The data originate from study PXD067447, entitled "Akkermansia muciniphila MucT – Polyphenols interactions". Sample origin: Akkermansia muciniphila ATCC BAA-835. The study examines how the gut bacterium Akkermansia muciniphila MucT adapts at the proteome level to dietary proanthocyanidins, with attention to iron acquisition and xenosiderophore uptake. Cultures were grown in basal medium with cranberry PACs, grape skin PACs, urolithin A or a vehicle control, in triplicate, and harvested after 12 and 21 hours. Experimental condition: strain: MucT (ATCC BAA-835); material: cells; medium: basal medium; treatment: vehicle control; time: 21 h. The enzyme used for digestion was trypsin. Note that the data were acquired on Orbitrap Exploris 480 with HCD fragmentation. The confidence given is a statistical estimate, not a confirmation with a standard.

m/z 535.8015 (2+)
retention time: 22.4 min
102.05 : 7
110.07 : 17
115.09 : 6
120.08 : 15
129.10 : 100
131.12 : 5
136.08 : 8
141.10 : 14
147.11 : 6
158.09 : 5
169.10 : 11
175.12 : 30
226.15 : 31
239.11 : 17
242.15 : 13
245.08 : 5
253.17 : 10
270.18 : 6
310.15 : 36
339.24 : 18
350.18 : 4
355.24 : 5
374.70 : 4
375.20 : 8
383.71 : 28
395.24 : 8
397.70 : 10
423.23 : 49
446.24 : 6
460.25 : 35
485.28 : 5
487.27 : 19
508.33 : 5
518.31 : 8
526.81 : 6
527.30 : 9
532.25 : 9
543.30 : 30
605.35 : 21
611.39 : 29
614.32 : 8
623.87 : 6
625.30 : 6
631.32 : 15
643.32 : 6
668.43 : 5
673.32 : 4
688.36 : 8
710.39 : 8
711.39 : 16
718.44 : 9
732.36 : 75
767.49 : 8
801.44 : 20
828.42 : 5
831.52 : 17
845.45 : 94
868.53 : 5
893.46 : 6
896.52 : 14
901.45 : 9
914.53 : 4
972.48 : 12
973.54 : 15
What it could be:
1) PKITVNNER (confidence 0.99)
Chemical formula: C45H79N15O15
Matched intensity: 32%
Neutral mass: 1069.588 Da
Cleavage: one end was not made by the enzyme
Interpreted peaks: 845.45 -> y7; 732.36 -> y6; 226.15 -> b2; 175.12 -> y1; 487.27 -> y8(2+); 339.24 -> b3; 631.32 -> y5; 973.54 -> y8; 532.25 -> y4; 102.05 -> imm E; 270.18 -> b5(2+); 158.09 -> y1-17; 828.42 -> y7-17